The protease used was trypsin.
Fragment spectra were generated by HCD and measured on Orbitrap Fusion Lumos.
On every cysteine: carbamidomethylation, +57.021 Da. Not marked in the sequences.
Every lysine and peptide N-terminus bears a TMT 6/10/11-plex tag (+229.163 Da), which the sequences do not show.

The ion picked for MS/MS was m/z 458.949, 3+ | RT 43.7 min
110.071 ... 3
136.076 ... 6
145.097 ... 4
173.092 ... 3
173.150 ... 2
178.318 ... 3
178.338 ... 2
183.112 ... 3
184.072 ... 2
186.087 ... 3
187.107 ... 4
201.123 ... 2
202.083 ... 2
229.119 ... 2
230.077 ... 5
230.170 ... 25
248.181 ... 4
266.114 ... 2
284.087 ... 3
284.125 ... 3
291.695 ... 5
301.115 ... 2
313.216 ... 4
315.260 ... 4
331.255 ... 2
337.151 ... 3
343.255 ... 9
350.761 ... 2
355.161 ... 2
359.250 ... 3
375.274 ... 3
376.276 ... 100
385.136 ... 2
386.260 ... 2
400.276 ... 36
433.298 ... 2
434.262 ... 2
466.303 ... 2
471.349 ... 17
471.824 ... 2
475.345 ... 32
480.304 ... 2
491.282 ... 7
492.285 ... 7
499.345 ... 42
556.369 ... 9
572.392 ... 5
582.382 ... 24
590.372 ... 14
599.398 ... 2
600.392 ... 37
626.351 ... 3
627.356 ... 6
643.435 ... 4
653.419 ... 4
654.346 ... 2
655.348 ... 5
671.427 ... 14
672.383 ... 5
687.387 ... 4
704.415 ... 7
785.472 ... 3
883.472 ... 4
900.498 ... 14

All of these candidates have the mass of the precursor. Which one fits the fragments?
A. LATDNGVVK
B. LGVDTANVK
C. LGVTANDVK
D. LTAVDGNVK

The answer is C. Ion matches (b and y): 4 for A, 6 for B, 11 for C and 4 for D.

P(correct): 99%
Ion assignments: y1 = 376.276, y2 = 475.345, y3 = 590.372, y4 = 704.415, b1 = 343.255, b2 = 400.276, b3 = 499.345, b4 = 600.392, b5 = 671.427, b6 = 785.472, b7 = 900.498, y1-NH3 = 359.250, y4-NH3 = 687.387, b4-H2O = 582.382, b5-H2O = 653.419, b7-NH3 = 883.472, a1 = 315.260, a3 = 471.349, a5 = 643.435, internal TA-CO = 145.097, internal TA = 173.092, internal VT-H2O = 183.112, internal AN = 186.087, internal VT = 201.123, internal ND-CO = 202.083, internal ND = 230.077, internal AND = 301.115, whole tag = 230.170